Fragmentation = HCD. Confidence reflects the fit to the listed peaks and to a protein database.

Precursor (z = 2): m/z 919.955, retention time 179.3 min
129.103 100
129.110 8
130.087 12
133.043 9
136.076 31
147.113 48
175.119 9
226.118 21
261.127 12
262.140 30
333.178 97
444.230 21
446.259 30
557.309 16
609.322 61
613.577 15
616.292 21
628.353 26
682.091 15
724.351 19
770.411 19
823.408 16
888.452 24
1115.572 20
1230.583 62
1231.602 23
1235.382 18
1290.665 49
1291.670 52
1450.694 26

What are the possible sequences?
KLM(+15.99)C(+57.02)PQEIVDYIADK - almost certain, 99%

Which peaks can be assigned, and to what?
* 129.103 = y1-H2O
* 333.178 = y3
* 1230.583 = b10
* 609.322 = y5
* 1291.670 = y11 iso1
* 1290.665 = y11
* 147.113 = y1
* 136.076 = imm. Y
* 262.140 = y2
* 446.259 = y4
* 1450.694 = y12
* 226.118 = internal PQ
* 1115.572 = b9
* 724.351 = y6
* 823.408 = y7
* 261.127 = internal LM(+15.99)
* 130.087 = y1-NH3
* 133.043 = imm. C(cam)

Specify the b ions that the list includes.
b9 and b10.

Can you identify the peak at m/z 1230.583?
For m/z 1230.583, the assignment is b10: the first 10 residues (KLMCPQEIVD), charge 1+.